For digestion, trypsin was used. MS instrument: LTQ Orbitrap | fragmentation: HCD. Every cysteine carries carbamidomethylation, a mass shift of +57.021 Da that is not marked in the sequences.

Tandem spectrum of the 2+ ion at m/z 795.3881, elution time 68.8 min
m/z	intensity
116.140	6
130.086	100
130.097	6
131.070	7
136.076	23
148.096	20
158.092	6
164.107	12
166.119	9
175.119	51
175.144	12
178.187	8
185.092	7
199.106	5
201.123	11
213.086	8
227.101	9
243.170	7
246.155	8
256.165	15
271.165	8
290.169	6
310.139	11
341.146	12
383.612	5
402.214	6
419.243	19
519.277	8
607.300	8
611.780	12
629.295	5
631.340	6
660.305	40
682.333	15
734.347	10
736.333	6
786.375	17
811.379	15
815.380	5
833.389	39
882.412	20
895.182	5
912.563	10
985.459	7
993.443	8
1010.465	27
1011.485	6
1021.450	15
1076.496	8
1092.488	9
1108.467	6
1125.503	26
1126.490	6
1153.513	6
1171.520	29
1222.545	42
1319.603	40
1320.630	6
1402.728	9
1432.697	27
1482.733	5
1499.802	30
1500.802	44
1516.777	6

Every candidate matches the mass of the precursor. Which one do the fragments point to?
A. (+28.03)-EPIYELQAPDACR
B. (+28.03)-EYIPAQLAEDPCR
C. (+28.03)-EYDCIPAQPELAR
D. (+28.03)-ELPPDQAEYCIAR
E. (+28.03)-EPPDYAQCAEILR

D. Matching b and y ions: 4 for A, 2 for B, 3 for C, 14 for D and 2 for E.

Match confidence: 0.90
What each peak is:
175.12 → y1
246.16 → y2
519.28 → y4
682.33 → y5
811.38 → y6
882.41 → y7
1010.47 → y8
1125.50 → y9
1222.55 → y10
611.78 → y10 2+
1319.60 → y11
660.31 → y11 2+
1432.70 → y12
271.17 → b2
158.09 → y1-NH3
993.44 → y8-NH3
1108.47 → y9-NH3
130.09 → a1
243.17 → a2
786.38 → precursor-H2O 2+
185.09 → PD-CO internal
213.09 → PD internal
310.14 → PPD internal
341.15 → PDQ internal
136.08 → imm. Y